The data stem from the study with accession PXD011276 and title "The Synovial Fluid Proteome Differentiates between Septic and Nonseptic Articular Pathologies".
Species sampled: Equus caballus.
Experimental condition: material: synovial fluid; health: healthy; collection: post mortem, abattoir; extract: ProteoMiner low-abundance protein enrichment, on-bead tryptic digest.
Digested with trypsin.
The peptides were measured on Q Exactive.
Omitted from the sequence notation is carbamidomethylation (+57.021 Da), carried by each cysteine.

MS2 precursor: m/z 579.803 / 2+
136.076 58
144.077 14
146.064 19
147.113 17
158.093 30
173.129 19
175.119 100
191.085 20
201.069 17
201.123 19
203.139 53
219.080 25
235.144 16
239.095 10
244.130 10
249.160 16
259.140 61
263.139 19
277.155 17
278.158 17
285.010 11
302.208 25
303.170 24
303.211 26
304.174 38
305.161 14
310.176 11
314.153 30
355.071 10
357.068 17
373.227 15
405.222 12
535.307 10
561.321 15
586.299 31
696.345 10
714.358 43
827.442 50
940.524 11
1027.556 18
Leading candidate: MSILQTYFR [99%]
Monoisotopic mass: 1157.5903 Da | Share of listed intensity explained: 52% | Backbone bonds with an ion: 6 of 8 | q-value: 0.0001
Fragment assignments:
- 136.076: immonium Y
- 158.093: y1-NH3
- 173.129: SI-CO internal
- 175.119: y1
- 191.085: a2
- 201.069: b2-H2O
- 201.123: SI internal
- 219.080: b2
- 305.161: y2-NH3
- 314.153: b3-H2O
- 405.222: y6-H2O²⁺
- 586.299: y4
- 696.345: y5-H2O
- 714.358: y5
- 827.442: y6
- 940.524: y7
- 1027.556: y8